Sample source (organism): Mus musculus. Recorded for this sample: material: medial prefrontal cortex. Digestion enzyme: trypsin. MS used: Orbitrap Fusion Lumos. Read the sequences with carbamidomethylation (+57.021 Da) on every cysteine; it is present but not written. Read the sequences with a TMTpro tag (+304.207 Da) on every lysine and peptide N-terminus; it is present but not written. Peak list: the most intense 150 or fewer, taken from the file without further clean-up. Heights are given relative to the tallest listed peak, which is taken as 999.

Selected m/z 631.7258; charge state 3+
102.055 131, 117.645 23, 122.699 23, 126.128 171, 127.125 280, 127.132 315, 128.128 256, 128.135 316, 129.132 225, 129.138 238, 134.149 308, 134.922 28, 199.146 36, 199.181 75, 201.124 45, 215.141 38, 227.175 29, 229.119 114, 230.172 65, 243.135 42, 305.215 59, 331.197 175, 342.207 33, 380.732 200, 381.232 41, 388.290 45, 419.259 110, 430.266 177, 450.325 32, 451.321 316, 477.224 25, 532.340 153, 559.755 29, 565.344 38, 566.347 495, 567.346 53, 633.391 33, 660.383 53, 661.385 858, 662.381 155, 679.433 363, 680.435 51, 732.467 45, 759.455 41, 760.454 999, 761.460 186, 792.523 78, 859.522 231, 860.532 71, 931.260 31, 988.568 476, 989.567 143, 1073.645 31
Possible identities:
- NIEVVELLLDK	firm, 99%
Mods: only the fixed ones | Formula: C74[13C]14H151N15[15N]4O25 | Mass error: +4.0 ppm | Cleavages seen: 10 of 10 | Neutral mass: 1892.156 Da
Fragment matches:
102.06,immonium E
126.13,tag reporter
127.13,tag reporter
127.13,tag reporter
128.13,tag reporter
128.14,tag reporter
129.13,tag reporter
129.14,tag reporter
134.15,tag reporter
199.15,internal VV
199.18,internal LL-28
201.12,internal EV-28
215.14,internal IE-28
227.18,internal LL
229.12,internal EV
243.14,internal IE
305.22,whole tag
419.26,b1
451.32,y1
532.34,b2
566.35,y2
567.35,y2 iso1
633.39,a3
661.39,b3
679.43,y3
680.44,y3 iso1
760.45,b4
761.46,b4 iso1
792.52,y4
859.52,b5
860.53,b5 iso1
988.57,b6
989.57,b6 iso1